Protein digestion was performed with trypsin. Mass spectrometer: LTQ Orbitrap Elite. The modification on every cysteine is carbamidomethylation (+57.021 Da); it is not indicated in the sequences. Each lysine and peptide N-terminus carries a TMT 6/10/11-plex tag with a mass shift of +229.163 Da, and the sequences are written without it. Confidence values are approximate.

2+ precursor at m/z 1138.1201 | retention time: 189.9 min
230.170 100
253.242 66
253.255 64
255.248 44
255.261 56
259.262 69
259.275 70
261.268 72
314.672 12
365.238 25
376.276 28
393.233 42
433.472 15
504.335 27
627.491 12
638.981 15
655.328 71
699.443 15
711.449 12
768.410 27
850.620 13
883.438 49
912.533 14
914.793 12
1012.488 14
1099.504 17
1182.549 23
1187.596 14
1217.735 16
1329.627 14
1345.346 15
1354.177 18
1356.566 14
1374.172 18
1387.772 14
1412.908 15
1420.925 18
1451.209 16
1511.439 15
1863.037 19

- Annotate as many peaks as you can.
  y(1) +K 376.28
y(2) +Q 504.34
b(1) +Y 393.23
b(3) +FD 655.33
b(4) +L 768.41
b(5) +D 883.44
b(6) +E 1012.49
b(7) +S 1099.50
b(8)-64 1182.55
a(1) 365.24
tag ion 230.17

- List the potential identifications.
  - YFDLDESM(ox)LLSVIQK (confidence 0.99)

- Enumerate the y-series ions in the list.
  y1 and y2.